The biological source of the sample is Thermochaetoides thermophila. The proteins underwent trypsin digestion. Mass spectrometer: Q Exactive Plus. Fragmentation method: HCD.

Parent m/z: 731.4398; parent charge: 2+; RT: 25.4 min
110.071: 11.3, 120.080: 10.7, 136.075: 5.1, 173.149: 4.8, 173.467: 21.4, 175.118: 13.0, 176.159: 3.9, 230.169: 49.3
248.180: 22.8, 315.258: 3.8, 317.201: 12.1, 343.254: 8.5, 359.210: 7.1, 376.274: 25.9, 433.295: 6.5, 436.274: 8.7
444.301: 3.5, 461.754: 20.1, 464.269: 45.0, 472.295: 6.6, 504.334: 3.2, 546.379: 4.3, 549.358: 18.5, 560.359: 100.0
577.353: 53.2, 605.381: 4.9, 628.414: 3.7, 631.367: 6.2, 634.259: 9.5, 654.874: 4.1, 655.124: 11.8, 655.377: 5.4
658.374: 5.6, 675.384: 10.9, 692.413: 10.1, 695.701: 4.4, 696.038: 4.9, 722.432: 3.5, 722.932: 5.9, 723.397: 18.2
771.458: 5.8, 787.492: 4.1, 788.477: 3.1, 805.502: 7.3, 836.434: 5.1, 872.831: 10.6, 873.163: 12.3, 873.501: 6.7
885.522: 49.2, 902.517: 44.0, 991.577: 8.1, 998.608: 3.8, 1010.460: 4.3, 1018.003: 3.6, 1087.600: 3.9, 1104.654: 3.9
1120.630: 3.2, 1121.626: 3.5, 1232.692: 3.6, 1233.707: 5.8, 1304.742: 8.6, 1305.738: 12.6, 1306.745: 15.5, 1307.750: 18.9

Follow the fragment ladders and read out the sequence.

Since the precursor at m/z 731.4398 has charge 2+, its neutral mass is 1460.865 Da.

y ladder as read from the C-terminus, with water plus a proton (19.018) as the base:
y1 376.274: +357.256 = K(+229.16)
y3 560.359: +184.085 = a gap consistent with P + S
y4 675.384: +115.025 = D
y5 788.477: +113.093 = L/I
y6 885.522: +97.045 = P
y7 998.608: +113.086 = L/I
The last y ion falls 463.26 short of MH+, which corresponds to a gap consistent with A + Y, or F + S, or H + P, after taking off the terminal +229.16

Take a proton (1.007) as the start and read the b series from the N-terminus:
b1 317.201: +316.194 = S with the terminal +229.16
b2 464.269: +147.068 = F
b3 577.353: +113.084 = L/I
b5 787.492: +210.139 = a gap consistent with L/I + P
b6 902.517: +115.025 = D
Gap from the last b ion to MH+ - H2O: 541.34 = a gap of unknown composition

Partial sequence: (+229.16)-SFLPLD[184.085]K(+229.16). Leu and Ile weigh the same, so both are written L.

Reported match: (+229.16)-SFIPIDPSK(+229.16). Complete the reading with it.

The gap of 184.085 is PS, calculated 184.085.
Total: 1460.864 Da calculated, 1460.865 Da from the precursor.

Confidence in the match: 99%
Explained peaks: 120.080 immonium F, 230.169 cleaved tag, 317.201 b(1), 376.274 y(1), 436.274 a(2), 464.269 b(2), 549.358 a(3), 560.359 y(3), 577.353 b(3), 675.384 y(4), 722.432 p-H2O²⁺, 722.932 p-H2O²⁺ 13C, 787.492 b(5), 788.477 y(5), 885.522 y(6), 902.517 b(6), 998.608 y(7)